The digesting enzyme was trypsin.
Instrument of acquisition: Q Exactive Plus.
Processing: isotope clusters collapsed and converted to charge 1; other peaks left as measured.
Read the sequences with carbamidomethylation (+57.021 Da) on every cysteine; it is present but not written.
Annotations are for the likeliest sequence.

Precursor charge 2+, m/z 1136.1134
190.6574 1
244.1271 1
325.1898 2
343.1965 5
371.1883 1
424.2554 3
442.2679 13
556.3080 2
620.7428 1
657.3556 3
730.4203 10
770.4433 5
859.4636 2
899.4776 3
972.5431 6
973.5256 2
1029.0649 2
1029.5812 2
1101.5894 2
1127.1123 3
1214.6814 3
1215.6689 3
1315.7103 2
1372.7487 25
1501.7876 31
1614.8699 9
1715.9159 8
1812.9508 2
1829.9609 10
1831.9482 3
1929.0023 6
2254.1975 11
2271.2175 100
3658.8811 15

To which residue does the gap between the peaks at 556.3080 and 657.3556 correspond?
Peak-to-peak difference 101.0476; matches threonine (T), residue mass 101.0477.

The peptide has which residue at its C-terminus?
K, that is, lysine.

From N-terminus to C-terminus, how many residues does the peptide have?
The peptide has 20 residues.

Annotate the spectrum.
730.4203 = y6, 859.4636 = y7, 972.5431 = y8, 1101.5894 = y9, 1214.6814 = y10, 1315.7103 = y11, 1372.7487 = y12, 1501.7876 = y13, 1614.8699 = y14, 1715.9159 = y15, 1829.9609 = y16, 1029.0649 = y18 2+, 343.1965 = b3, 442.2679 = b4, 556.3080 = b5, 657.3556 = b6, 770.4433 = b7, 899.4776 = b8, 1812.9508 = y16-NH3, 325.1898 = b3-H2O, 424.2554 = b4-H2O, 1127.1123 = precursor-H2O 2+, 2271.2175 = precursor, 244.1271 = internal-DK

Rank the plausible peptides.
VDKVNTIEGTLEIEGIQREK
Est. probability: 99%

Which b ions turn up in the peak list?
b3, b4, b5, b6, b7 and b8.

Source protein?
Large ribosomal subunit protein uL24 (rpl24p, A0A060HGH2), residues 58 to 77.

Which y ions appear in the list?
y6, y7, y8, y9, y10, y11, y12, y13, y14, y15, y16 and y18.